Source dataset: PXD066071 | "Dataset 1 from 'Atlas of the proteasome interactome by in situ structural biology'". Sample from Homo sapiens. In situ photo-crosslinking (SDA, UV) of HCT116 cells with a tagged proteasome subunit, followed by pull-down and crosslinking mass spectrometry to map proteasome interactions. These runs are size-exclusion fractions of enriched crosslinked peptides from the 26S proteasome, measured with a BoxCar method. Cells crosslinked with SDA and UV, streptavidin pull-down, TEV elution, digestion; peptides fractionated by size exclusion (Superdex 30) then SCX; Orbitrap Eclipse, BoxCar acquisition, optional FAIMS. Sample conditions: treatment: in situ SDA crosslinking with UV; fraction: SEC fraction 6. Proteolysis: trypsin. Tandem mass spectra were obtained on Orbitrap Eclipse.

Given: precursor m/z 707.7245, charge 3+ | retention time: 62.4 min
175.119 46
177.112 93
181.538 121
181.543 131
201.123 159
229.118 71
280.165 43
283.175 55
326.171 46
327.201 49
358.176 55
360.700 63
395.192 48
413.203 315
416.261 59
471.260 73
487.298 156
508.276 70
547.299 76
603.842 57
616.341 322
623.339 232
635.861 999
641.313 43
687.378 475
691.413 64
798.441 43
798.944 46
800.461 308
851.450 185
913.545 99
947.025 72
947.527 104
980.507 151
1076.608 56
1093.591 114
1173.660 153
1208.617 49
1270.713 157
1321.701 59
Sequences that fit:
1) DLPSLDPLPPYILAEAQLR, probability 0.99
Modified residues: none
Share of listed intensity explained: 82%
Protein: Cytoplasmic tRNA 2-thiolation protein 2 (CTU2, Q2VPK5)
Taxon: Homo sapiens
Assigned peaks:
175.119 y1
416.261 y3
487.298 y4
616.341 y5
687.378 y6
800.461 y7
913.545 y8
1076.608 y9
1173.660 y10
1270.713 y11
635.861 y11++
798.441 y14++
947.025 y17++
229.118 b2
326.171 b3
413.203 b4
641.313 b6
851.450 b8
1208.617 b11
1321.701 b12
395.192 b4-H2O
508.276 b5-H2O
201.123 a2
358.176 int. PPY
471.260 int. LPPY
623.339 int. PSLDPL
798.944 y14++ isotope
947.527 y17++ isotope